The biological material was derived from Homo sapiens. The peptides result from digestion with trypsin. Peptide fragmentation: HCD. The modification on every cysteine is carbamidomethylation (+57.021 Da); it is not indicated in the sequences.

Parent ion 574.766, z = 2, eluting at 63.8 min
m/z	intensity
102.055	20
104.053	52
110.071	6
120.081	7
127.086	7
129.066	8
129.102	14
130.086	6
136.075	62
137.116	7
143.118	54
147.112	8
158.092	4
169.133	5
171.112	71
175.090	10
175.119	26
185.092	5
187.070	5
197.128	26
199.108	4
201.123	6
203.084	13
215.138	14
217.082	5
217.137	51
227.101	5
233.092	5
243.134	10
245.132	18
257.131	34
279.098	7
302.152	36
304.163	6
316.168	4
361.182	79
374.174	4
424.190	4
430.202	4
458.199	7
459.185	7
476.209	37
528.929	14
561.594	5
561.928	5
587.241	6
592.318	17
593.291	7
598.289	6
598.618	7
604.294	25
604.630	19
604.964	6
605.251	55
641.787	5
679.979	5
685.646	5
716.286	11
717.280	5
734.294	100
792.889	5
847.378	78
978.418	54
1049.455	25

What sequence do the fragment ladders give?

Neutral mass 1147.517 Da (precursor m/z 574.766, 2+).

y series | from C-terminus | start H2O + H+ (19.018):
y1 175.119: +156.101 = R
y2 304.163: +129.044 = E
y3 361.182: +57.019 = G
y4 476.209: +115.027 = possibly D
y5 605.251: +129.042 = E
y6 734.294: +129.043 = E
y7 847.378: +113.084 = L/I
y8 978.418: +131.040 = M
y9 1049.455: +71.037 = A
From the final y ion to the full peptide (MH+): 99.07 = V

b series (read from the N-terminus; start 1.007, a proton):
b2 171.112: +170.105 = a gap that could be A + V, or G + L/I
b3 302.152: +131.040 = M

From these steps alone: VAMLEE<115.027>GER. L is written for L/I.

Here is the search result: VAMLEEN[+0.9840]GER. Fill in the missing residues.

N[+0.9840] accounts for the 115.027 gap (calc. 115.027).
Calculated mass 1147.518 Da; observed 1147.517 Da.

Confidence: 99%
Peaks accounted for: y6 734.29, y3 361.18, y7 847.38, b2 171.11, y5 605.25, a2 143.12, y8 978.42, imm M 104.05, int. ML-28 217.14, y4 476.21, b3 302.15, y1 175.12, y9 1049.46, imm E 102.06, int. ML 245.13, int. LE-28 215.14, int. AM 203.08, y6-18 716.29, int. LE 243.13, int. AM-28 175.09, y4-18 458.20, y4-17 459.19, y5-18 587.24, y2 304.16, int. GE 187.07, int. MLE 374.17, int. AML 316.17, y1-17 158.09, y7^2 424.19